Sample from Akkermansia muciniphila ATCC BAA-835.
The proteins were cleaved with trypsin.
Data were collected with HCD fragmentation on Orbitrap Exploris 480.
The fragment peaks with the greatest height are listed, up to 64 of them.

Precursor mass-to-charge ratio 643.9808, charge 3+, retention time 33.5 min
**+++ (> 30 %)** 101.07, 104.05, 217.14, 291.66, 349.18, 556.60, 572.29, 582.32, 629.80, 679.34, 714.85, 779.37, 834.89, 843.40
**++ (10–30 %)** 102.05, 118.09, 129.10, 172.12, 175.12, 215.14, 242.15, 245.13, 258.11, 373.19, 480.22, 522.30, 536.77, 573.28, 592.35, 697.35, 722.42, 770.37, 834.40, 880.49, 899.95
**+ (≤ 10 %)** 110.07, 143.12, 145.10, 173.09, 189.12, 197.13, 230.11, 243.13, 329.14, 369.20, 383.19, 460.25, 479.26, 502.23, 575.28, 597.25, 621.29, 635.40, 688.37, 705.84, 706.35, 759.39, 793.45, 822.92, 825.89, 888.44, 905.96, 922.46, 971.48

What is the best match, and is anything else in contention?
MLQEAVDALFDN(+0.98)GRHGR
Match probability: 99%

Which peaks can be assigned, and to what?
ion	m/z
y1	175.12
y3	369.20
y5	582.32
y5 2+	291.66
y6	697.35
y6 2+	349.18
y8 2+	480.22
y9 2+	536.77
y10 2+	572.29
y11 2+	629.80
y12 2+	679.34
y13 2+	714.85
y14 2+	779.37
y15 2+	843.40
y16 2+	899.95
b2	245.13
b3	373.19
b4	502.23
y11-NH3 2+	621.29
y13-H2O 2+	705.84
y14-H2O 2+	770.37
y15-H2O 2+	834.40
y15-NH3 2+	834.89
a2	217.14
int(QE-CO)	230.11
int(LQ)	242.15
int(QE)	258.11
int(QEA)	329.14
immonium Q	101.07
immonium E	102.05
immonium M	104.05
immonium H	110.07
y13-H2O 2+ 13C	706.35

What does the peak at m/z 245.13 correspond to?
m/z 245.13 is assigned as b2, that is, the first 2 residues (ML), charge 1+.